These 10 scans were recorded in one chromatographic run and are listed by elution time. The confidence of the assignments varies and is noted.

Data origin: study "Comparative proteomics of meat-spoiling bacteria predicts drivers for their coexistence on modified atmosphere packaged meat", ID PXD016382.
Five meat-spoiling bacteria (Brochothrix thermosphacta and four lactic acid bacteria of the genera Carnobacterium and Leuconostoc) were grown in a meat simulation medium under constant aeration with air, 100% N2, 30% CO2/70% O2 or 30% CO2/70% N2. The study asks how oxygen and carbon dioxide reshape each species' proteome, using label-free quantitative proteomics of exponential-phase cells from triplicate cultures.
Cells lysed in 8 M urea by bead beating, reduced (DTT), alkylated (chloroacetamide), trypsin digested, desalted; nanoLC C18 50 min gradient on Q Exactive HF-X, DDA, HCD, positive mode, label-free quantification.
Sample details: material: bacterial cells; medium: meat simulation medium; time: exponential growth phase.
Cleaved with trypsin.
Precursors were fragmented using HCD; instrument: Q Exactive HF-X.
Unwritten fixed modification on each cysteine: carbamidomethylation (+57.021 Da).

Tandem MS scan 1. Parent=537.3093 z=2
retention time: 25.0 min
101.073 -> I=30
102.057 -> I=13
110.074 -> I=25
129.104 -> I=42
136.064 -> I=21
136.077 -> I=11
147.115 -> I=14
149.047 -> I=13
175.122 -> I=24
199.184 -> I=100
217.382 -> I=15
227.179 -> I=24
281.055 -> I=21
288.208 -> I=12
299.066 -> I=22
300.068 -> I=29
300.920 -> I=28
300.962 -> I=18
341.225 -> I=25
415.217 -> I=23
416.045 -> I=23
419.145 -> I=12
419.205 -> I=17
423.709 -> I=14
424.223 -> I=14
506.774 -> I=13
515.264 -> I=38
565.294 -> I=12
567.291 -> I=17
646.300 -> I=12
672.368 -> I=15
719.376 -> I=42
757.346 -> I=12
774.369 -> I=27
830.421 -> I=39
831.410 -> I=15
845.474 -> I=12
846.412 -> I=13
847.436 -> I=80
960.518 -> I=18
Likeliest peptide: IIQNNTSGVK - 0.90
Formula: C45H80N14O16
Organism: Brochothrix thermosphacta
Annotated peaks: a2 = 199.184, y8 = 847.436, y7 = 719.376, y1-H2O = 129.104, imm(Q) = 101.073, b2 = 227.179, y8-H2O 2+ = 415.217, y9 = 960.518, y1 = 147.115, y8 2+ = 424.223

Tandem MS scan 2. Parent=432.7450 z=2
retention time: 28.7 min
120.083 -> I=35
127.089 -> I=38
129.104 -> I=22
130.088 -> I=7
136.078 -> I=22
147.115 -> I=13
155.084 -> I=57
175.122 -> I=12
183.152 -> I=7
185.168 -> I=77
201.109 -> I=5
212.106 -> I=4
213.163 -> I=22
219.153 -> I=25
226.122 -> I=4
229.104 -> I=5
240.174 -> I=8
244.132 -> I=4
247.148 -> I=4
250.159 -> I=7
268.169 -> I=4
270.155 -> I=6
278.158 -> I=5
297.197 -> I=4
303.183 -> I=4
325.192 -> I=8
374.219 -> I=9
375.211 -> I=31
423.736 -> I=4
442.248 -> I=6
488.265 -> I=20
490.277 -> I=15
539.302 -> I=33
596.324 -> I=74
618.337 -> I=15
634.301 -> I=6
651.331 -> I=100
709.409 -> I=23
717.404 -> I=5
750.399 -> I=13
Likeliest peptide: FVKDPMK - 0.99
Formula: C40H65N9O10S
Organism: Brochothrix thermosphacta
Annotated peaks: imm(F) = 120.083, y3 = 375.211, a2 = 219.153, y1-H2O = 129.104, y5 = 618.337, b4 = 490.277, y1 = 147.115, y1-NH3 = 130.088, y2 = 278.158, y6 = 717.404, b2 = 247.148, precursor-H2O 2+ = 423.736

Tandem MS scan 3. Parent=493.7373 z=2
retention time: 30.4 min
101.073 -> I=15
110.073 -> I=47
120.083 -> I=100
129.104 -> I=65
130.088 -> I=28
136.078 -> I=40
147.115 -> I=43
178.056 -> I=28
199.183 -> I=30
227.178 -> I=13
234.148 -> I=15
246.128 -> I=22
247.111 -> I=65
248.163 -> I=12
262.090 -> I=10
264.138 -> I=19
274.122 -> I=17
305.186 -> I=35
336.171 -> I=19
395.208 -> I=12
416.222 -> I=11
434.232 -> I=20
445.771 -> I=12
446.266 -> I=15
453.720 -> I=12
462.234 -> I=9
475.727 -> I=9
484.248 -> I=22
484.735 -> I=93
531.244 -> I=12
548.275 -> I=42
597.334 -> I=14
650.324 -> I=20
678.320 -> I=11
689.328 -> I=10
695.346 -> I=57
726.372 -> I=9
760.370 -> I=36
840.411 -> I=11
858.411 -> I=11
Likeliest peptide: QYFNEGTK - 0.90
Formula: C44H63N11O15
Organism: Brochothrix thermosphacta
Annotated peaks: imm(F) = 120.083, precursor-H2O 2+ = 484.735, y1-H2O = 129.104, y6 = 695.346, y1 = 147.115, y5 = 548.275, imm(Y) = 136.078, y3 = 305.186, y1-NH3 = 130.088, y4 = 434.232, a2 = 264.138, b2-H2O = 274.122, a1 = 101.073, y5-NH3 = 531.244, y2 = 248.163, y4-H2O = 416.222, y6-NH3 = 678.320, y7 = 858.411

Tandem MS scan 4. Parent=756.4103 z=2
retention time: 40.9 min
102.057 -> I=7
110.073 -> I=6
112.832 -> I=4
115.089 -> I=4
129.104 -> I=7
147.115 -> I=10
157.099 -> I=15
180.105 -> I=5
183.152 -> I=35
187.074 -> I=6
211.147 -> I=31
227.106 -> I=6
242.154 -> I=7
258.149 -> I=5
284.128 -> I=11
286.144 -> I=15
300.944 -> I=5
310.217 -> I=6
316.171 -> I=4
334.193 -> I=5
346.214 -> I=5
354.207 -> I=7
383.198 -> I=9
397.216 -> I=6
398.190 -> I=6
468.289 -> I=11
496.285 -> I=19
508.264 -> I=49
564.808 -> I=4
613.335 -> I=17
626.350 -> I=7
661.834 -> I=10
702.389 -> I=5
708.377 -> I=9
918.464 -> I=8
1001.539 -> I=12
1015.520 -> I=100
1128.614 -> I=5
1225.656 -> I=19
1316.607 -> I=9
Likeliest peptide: VGEPLPSENELAQK picked at isotope +1 - 0.90
Formula: C65H107N17O24
Annotated peaks: y9 = 1015.520, y9 2+ = 508.264, internal-PL-CO = 183.152, internal-PL = 211.147, b5 = 496.285, y11 = 1225.656, y11 2+ = 613.335, b3 = 286.144, b2 = 157.099, a5 = 468.289, internal-GEP = 284.128, y1 = 147.115, b4 = 383.198, y8 = 918.464, imm(E) = 102.057, a2 = 129.104, internal-EP = 227.106, internal-GEPL = 397.216, internal-GE = 187.074, y3 = 346.214, a3 = 258.149, y6 = 702.389, y10 = 1128.614, y10 2+ = 564.808

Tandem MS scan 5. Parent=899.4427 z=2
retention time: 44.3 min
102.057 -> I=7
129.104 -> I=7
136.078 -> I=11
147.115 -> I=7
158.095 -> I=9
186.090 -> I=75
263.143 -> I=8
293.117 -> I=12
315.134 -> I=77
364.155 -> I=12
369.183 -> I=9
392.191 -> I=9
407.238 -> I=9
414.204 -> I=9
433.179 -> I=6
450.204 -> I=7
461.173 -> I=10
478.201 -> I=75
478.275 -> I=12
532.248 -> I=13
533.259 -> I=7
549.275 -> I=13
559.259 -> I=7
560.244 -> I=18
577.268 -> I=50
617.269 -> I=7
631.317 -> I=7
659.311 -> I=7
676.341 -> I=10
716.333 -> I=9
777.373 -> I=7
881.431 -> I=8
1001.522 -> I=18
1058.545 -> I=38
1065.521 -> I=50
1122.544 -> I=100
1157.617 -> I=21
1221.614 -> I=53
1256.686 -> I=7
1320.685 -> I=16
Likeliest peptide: NAEYVVGPSGSCVAM(ox)LK - 0.99
Formula: C76H124N20O26S2
Organism: Brochothrix thermosphacta
Annotated peaks: y11 = 1122.544, b3 = 315.134, b4 = 478.201, b2 = 186.090, y12 = 1221.614, b5 = 577.268, y10 = 1065.521, y11-CH4SO = 1058.545, y12-CH4SO = 1157.617, b5-NH3 = 560.244, y10-CH4SO = 1001.522, y13 = 1320.685, a5 = 549.275, y4 = 478.275, internal-AEY = 364.155, internal-EY = 293.117, imm(Y) = 136.078, b6 = 676.341, b4-NH3 = 461.173, b7-NH3 = 716.333, y3 = 407.238, a2 = 158.095, internal-EYV = 392.191, internal-YV = 263.143, y8 = 881.431, b6-NH3 = 659.311, y1-H2O = 129.104, imm(E) = 102.057, b5-H2O = 559.259, y1 = 147.115, y13-CH4SO = 1256.686, a4 = 450.204

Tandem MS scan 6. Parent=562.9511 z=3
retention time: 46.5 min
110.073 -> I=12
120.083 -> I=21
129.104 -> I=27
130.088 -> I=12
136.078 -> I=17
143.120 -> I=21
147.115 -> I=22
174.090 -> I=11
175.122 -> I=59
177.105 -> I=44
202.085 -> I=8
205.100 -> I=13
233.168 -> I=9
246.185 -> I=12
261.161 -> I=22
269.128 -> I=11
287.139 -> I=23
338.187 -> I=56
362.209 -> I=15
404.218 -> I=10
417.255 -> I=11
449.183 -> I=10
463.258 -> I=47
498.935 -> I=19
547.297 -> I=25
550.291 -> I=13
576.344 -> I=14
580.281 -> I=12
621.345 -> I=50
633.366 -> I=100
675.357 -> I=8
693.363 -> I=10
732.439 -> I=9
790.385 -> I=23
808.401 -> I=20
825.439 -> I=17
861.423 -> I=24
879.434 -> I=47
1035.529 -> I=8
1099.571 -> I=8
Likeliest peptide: NSTGDIGYAHITFYK - 0.60
Annotated peaks: y1 = 147.115, imm(F) = 120.083, imm(Y) = 136.078, y9 2+ = 550.291, y1-NH3 = 130.088, imm(H) = 110.073, a2 = 174.090, b2 = 202.085, y9 = 1099.571

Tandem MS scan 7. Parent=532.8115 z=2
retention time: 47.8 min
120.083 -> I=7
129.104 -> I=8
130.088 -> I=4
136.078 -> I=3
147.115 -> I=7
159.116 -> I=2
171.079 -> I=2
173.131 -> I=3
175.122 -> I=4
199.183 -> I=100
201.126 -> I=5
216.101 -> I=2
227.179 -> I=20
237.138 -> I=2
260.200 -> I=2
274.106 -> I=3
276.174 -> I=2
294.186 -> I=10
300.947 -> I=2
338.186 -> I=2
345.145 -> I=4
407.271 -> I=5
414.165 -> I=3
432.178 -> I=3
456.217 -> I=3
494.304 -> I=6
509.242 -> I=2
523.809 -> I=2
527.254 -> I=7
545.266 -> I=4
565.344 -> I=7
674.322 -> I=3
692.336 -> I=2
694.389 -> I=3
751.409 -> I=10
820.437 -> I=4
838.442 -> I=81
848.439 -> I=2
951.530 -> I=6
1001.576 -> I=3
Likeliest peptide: LISGEASLFK - 0.99
Formula: C49H81N11O15
Annotated peaks: a2 = 199.183, y8 = 838.442, b2 = 227.179, y2 = 294.186, y7 = 751.409, y1-H2O = 129.104, y1 = 147.115, imm(F) = 120.083, y5 = 565.344, y9 = 951.530, y4 = 494.304, y3 = 407.271, internal-IS = 201.126, y1-NH3 = 130.088, y8-H2O = 820.437, internal-SGEA = 345.145, y6 = 694.389, internal-SGE = 274.106, internal-IS-CO = 173.131, y2-H2O = 276.174, precursor-H2O 2+ = 523.809

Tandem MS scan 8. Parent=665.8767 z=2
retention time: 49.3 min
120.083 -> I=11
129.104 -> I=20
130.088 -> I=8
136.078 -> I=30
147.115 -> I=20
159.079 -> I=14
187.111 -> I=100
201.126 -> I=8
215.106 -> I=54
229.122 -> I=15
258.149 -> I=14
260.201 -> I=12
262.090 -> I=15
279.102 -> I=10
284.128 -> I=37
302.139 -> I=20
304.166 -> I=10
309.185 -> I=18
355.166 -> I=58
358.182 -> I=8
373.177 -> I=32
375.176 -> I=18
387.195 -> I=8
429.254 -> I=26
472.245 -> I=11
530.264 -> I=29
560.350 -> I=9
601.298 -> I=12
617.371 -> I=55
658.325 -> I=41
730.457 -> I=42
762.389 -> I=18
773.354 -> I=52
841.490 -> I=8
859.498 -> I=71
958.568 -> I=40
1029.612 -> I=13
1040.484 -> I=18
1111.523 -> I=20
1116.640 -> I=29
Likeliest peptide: DVSAVELGSNVIK - 0.99
Formula: C57H99N15O21
Organism: Brochothrix thermosphacta
Annotated peaks: a2 = 187.111, y8 = 859.498, b4-H2O = 355.166, y6 = 617.371, b2 = 215.106, y7 = 730.457, y9 = 958.568, b3-H2O = 284.128, b4 = 373.177, y11 = 1116.640, y1 = 147.115, b3 = 302.139, y1-H2O = 129.104, y6 2+ = 309.185, internal-VE = 229.122, internal-SA = 159.079, internal-VSA = 258.149, y10 = 1029.612, b6 = 601.298, y2 = 260.201, b5 = 472.245, y5 = 560.350, y1-NH3 = 130.088, y8-H2O = 841.490, internal-VE-CO = 201.126, internal-SAVE = 387.195
Probably co-isolated: KGFAEASAYDAIDGAPEER (3+, m/z 666.32): y2 = 304.166, y4 = 530.264, y6 = 658.325, b8 = 762.389, y7 = 773.354, b10 = 1040.484, b11 = 1111.523

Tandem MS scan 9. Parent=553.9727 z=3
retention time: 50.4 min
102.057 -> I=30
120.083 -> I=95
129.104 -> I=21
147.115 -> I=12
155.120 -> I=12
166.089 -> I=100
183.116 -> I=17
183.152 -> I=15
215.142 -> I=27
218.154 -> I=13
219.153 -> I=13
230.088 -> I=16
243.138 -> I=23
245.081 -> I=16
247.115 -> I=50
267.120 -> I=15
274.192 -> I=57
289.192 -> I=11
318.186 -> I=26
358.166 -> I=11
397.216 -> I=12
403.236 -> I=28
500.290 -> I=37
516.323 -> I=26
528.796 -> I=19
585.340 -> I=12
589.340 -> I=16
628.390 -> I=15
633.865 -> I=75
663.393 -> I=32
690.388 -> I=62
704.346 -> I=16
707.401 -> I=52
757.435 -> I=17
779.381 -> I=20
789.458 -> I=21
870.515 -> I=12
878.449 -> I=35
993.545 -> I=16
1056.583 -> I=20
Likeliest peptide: VM(ox)FPLGEIEKPEVR - 0.99
Formula: C75H122N18O22S
Organism: Brochothrix thermosphacta
Annotated peaks: imm(F) = 120.083, y11 2+ = 633.865, y2 = 274.192, y12 2+ = 707.401, b2 = 247.115, y4 = 500.290, imm(E) = 102.057, y3 = 403.236, internal-EI-CO = 215.142, internal-EI = 243.138, y9 = 1056.583, y9 2+ = 528.796, y6 = 757.435, b2-CH4SO = 183.116, y5 = 628.390, y10 2+ = 585.340, internal-PLGE = 397.216, y7 = 870.515
Probably co-isolated: LGEHNIDVLEGNEQFINAAK (4+, m/z 553.54): y1 = 147.115, y2 = 218.154, y3 = 289.192, y5 = 516.323, y6 = 663.393, b7 = 779.381, b8 = 878.449

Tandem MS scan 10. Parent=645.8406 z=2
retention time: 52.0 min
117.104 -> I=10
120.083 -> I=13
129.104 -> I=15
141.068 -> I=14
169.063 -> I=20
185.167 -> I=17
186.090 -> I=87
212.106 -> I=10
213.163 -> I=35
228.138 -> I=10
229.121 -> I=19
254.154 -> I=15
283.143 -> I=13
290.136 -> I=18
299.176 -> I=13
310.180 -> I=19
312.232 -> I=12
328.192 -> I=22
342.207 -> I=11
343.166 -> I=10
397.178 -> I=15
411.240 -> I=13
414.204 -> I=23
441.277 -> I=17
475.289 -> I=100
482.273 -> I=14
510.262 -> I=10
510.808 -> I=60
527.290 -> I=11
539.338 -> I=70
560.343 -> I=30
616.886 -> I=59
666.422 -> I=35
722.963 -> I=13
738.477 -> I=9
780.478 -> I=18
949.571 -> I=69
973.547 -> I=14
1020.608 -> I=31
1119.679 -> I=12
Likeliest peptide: MWGNEVNLLSK - 0.60
Annotated peaks: a2 = 290.136, y9 = 973.547